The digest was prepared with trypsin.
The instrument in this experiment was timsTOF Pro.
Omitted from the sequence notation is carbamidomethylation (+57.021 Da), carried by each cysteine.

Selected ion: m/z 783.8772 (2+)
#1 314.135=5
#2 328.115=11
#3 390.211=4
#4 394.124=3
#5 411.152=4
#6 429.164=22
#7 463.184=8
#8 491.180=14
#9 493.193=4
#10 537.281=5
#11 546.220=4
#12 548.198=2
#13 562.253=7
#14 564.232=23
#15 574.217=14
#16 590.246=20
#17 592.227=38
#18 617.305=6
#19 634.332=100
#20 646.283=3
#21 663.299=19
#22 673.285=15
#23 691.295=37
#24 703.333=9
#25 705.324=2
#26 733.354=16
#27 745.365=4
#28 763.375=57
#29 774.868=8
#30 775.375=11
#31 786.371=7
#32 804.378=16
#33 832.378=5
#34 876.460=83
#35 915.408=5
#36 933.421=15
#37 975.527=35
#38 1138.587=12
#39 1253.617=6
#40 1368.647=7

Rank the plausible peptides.
TPDDYVLEPFQSR [confident, 99%]

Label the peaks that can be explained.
[(390.211, "y3"), (537.281, "y4"), (634.332, "y5"), (763.375, "y6"), (876.460, "y7"), (975.527, "y8"), (1138.587, "y9"), (1253.617, "y10"), (1368.647, "y11"), (733.354, "y12(2+)"), (314.135, "b3"), (429.164, "b4"), (592.227, "b5"), (691.295, "b6"), (804.378, "b7"), (933.421, "b8"), (617.305, "y5-NH3"), (745.365, "y6-H2O"), (411.152, "b4-H2O"), (574.217, "b5-H2O"), (673.285, "b6-H2O"), (786.371, "b7-H2O"), (915.408, "b8-H2O"), (564.232, "a5"), (663.299, "a6"), (774.868, "precursor-H2O(2+)"), (328.115, "int(PDD)"), (394.124, "int(DDY)"), (491.180, "int(PDDY)"), (493.193, "int(DDYV)"), (590.246, "int(PDDYV)"), (703.333, "int(PDDYVL)"), (775.375, "precursor-H2O(2+) M+1")]